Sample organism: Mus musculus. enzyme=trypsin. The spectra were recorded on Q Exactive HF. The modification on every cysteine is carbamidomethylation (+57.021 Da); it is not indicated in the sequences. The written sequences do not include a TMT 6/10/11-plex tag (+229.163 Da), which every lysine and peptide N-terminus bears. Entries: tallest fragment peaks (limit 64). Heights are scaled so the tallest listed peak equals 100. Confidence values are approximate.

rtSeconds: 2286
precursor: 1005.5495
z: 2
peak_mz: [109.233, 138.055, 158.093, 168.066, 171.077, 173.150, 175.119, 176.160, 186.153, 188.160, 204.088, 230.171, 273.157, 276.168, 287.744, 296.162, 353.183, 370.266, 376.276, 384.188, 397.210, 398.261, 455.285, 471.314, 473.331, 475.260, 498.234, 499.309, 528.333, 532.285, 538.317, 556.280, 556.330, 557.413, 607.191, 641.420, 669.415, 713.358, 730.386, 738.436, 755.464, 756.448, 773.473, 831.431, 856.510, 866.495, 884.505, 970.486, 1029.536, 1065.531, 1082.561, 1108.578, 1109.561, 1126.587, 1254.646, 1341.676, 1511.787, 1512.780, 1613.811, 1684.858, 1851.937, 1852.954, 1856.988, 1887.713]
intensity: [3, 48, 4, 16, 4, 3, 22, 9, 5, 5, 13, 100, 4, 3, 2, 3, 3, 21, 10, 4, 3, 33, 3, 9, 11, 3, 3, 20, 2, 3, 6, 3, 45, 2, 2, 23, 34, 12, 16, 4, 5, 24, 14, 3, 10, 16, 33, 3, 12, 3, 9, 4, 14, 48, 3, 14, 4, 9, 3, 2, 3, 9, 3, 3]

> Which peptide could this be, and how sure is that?
PATGISQPPTTPTGQATR
Confidence in the match: 0.99

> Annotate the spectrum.
| m/z | ion |
|---|---|
| 158.09 | y1-NH3 |
| 175.12 | y1 |
| 230.17 | cleaved tag |
| 276.17 | y2 |
| 296.16 | internal PPT |
| 370.27 | a2 |
| 384.19 | internal PTGQ |
| 397.21 | internal PPTT |
| 398.26 | b2 |
| 471.31 | a3 |
| 475.26 | y4 |
| 499.31 | b3 |
| 528.33 | a4 |
| 532.29 | y5 |
| 538.32 | b4-H2O |
| 556.33 | b4 |
| 641.42 | a5 |
| 669.42 | b5 |
| 713.36 | y7-NH3 |
| 730.39 | y7 |
| 738.44 | b6-H2O |
| 756.45 | b6 |
| 831.43 | y8 |
| 856.51 | a7 |
| 866.50 | b7-H2O |
| 884.51 | b7 |
| 1029.54 | y10 |
| 1108.58 | y11-H2O |
| 1109.56 | y11-NH3 |
| 1126.59 | y11 |
| 1254.65 | y12 |
| 1341.68 | y13 |
| 1511.79 | y15 |

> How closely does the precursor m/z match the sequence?
The calculated m/z equals 1005.5445; accordingly, the error equals +5.0 ppm.